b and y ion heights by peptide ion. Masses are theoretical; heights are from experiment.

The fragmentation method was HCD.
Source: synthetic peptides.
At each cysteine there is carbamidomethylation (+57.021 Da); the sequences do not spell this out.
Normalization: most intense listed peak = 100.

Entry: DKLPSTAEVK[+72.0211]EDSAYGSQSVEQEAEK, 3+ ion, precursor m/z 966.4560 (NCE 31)
1191.549 / 100.0 <y(11)>
919.437 / 98.6 <y(8)>
733.336 / 74.5 <y(6)>
604.294 / 68.5 <y(5)>
842.425 / 68.0 <b(8)>
357.213 / 59.7 <b(3)>
244.129 / 55.9 <b(2)>
147.113 / 52.8 <y(1)>
832.405 / 49.6 <y(7)>
1134.527 / 46.7 <y(10)>
1354.612 / 42.0 <y(12)>
476.235 / 33.4 <y(4)>
347.193 / 33.2 <y(3)>
882.420 / 29.4 <b(16)²⁺>
276.155 / 24.9 <y(2)>
713.383 / 23.4 <b(7)>
1425.649 / 22.4 <y(13)>
571.309 / 20.8 <b(10)²⁺>
941.494 / 19.5 <b(9)>
1512.681 / 16.0 <y(14)>
454.266 / 14.9 <b(4)>
1047.495 / 14.8 <y(9)>
1147.537 / 14.5 <b(21)²⁺>
1472.712 / 8.9 <b(13)>
772.378 / 8.1 <b(14)²⁺>
1141.610 / 7.8 <b(10)>
541.298 / 5.7 <b(5)>
1271.077 / 5.5 <y(23)²⁺>
1756.751 / 4.6 <y(16)>
1706.812 / 4.3 <b(15)>
642.346 / 4.0 <b(6)>
471.251 / 3.7 <b(9)²⁺>
1376.128 / 3.7 <b(25)²⁺>
1385.679 / 2.8 <b(12)>
596.278 / 2.7 <y(11)²⁺>
693.343 / 2.3 <b(12)²⁺>

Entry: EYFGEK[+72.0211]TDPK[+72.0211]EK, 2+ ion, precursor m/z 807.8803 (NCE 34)
573.324 / 100.0 <y(4)>
1175.579 / 34.2 <y(9)>
789.399 / 28.4 <y(6)>
989.515 / 23.2 <y(7)>
293.113 / 22.9 <b(2)>
688.351 / 17.5 <y(5)>
147.113 / 13.9 <y(1)>
1322.647 / 13.4 <y(10)>
1118.558 / 9.4 <y(8)>
476.271 / 5.5 <y(3)>
276.155 / 5.4 <y(2)>
495.261 / 3.0 <y(7)²⁺>

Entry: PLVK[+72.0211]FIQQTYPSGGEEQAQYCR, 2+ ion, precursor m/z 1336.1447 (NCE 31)
510.329 / 100.0 <b(4)>
657.397 / 99.4 <b(5)>
770.481 / 66.6 <b(6)>
211.144 / 43.0 <b(2)>
310.213 / 38.9 <b(3)>
898.540 / 33.8 <b(7)>
1026.598 / 24.2 <b(8)>
175.119 / 18.8 <y(1)>
1127.646 / 15.8 <b(9)>
1290.709 / 10.1 <b(10)>
1197.495 / 8.7 <y(10)>
1140.474 / 2.5 <y(9)>
1717.880 / 1.6 <b(15)>
1087.542 / 0.3 <b(19)²⁺>
1249.089 / 0.2 <b(21)²⁺>

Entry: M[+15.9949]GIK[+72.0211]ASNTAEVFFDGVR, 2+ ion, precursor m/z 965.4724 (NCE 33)
1341.643 / 100.0 <y(12)>
1412.680 / 95.8 <y(13)>
331.209 / 84.4 <y(3)>
318.148 / 79.2 <b(3)>
1612.797 / 52.1 <y(14)>
205.064 / 34.3 <b(2)>
1039.521 / 30.9 <y(9)>
1254.611 / 30.3 <y(11)>
1140.568 / 30.1 <y(10)>
740.373 / 28.9 <y(6)>
839.441 / 23.3 <y(7)>
518.264 / 21.8 <b(4)>
968.484 / 20.5 <y(8)>
175.119 / 19.2 <y(1)>
593.304 / 15.7 <y(5)>
589.301 / 9.5 <b(5)>
446.236 / 8.7 <y(4)>
676.333 / 2.2 <b(6)>
891.424 / 1.4 <b(8)>
1091.504 / 1.3 <b(10)>
274.187 / 1.0 <y(2)>

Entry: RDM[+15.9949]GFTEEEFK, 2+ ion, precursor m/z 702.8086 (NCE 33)
294.181 / 100.0 <y(2)>
1111.436 / 85.0 <b(9)>
147.113 / 83.4 <y(1)>
982.393 / 41.4 <b(8)>
853.351 / 35.5 <b(7)>
1258.505 / 16.5 <b(10)>
623.261 / 16.0 <b(5)>
423.224 / 13.7 <y(3)>
552.266 / 12.7 <y(4)>
724.308 / 12.6 <b(6)>
272.135 / 8.2 <b(2)>
681.309 / 6.2 <y(5)>
986.447 / 5.4 <y(8)>
491.700 / 3.9 <b(8)²⁺>

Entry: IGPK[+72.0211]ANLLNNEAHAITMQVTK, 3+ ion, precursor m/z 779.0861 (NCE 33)
248.160 / 100.0 <y(2)>
934.488 / 88.8 <y(17)²⁺>
1028.556 / 79.0 <y(9)>
785.406 / 75.0 <y(14)²⁺>
891.497 / 73.7 <y(8)>
147.113 / 73.1 <y(1)>
820.460 / 61.7 <y(7)>
707.376 / 60.0 <y(6)>
514.781 / 57.0 <y(9)²⁺>
898.970 / 55.3 <y(16)²⁺>
347.229 / 53.0 <y(3)>
728.864 / 39.3 <y(13)²⁺>
1099.593 / 36.8 <y(10)>
841.948 / 28.6 <y(15)²⁺>
1456.721 / 28.1 <y(13)>
171.113 / 22.5 <b(2)>
539.319 / 22.0 <b(5)>
468.282 / 21.6 <b(4)>
1342.678 / 20.6 <y(12)>
1034.546 / 20.2 <y(18)²⁺>
758.399 / 20.1 <b(14)²⁺>
671.843 / 19.3 <y(12)²⁺>
653.362 / 17.6 <b(6)>
475.287 / 15.7 <y(4)>
1228.635 / 14.5 <y(11)>
606.328 / 13.2 <y(5)>
766.446 / 12.0 <b(7)>
268.166 / 10.9 <b(3)>
550.300 / 10.5 <y(10)²⁺>
1111.583 / 10.3 <y(20)²⁺>

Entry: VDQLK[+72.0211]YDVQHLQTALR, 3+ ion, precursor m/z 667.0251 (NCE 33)
672.357 / 100.0 <y(11)²⁺>
838.489 / 98.1 <y(7)>
772.415 / 86.1 <y(12)²⁺>
701.430 / 76.4 <y(6)>
343.161 / 71.1 <b(3)>
588.346 / 61.8 <y(5)>
966.548 / 61.1 <y(8)>
1343.707 / 49.0 <y(11)>
590.825 / 45.0 <y(10)²⁺>
1180.643 / 40.1 <y(10)>
828.957 / 37.2 <y(13)²⁺>
419.748 / 36.7 <y(7)²⁺>
175.119 / 35.6 <y(1)>
215.103 / 34.8 <b(2)>
460.288 / 27.5 <y(4)>
1065.616 / 27.4 <y(9)>
533.312 / 21.1 <y(9)²⁺>
950.500 / 19.7 <y(15)²⁺>
456.245 / 17.9 <b(4)>
892.986 / 12.5 <y(14)²⁺>
359.240 / 12.1 <y(3)>
288.203 / 10.5 <y(2)>
483.778 / 7.3 <y(8)²⁺>
1543.823 / 7.3 <y(12)>
819.425 / 3.0 <b(6)>

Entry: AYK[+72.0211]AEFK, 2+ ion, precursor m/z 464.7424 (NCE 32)
694.377 / 100.0 <y(5)>
494.261 / 51.1 <y(4)>
294.181 / 41.3 <y(2)>
147.113 / 24.4 <y(1)>
429.224 / 21.9 <y(6)²⁺>
857.440 / 17.1 <y(6)>
435.224 / 16.9 <b(3)>
235.108 / 13.2 <b(2)>
423.224 / 12.4 <y(3)>
347.692 / 8.9 <y(5)²⁺>
506.261 / 2.5 <b(4)>
635.304 / 2.1 <b(5)>
782.372 / 0.4 <b(6)>

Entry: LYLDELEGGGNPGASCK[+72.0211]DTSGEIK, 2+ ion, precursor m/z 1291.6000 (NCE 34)
277.155 / 100.0 <b(2)>
634.341 / 59.7 <y(6)>
749.368 / 55.9 <y(7)>
533.293 / 53.1 <y(5)>
949.484 / 42.2 <y(8)>
505.266 / 35.6 <b(4)>
390.239 / 31.4 <b(3)>
147.113 / 28.7 <y(1)>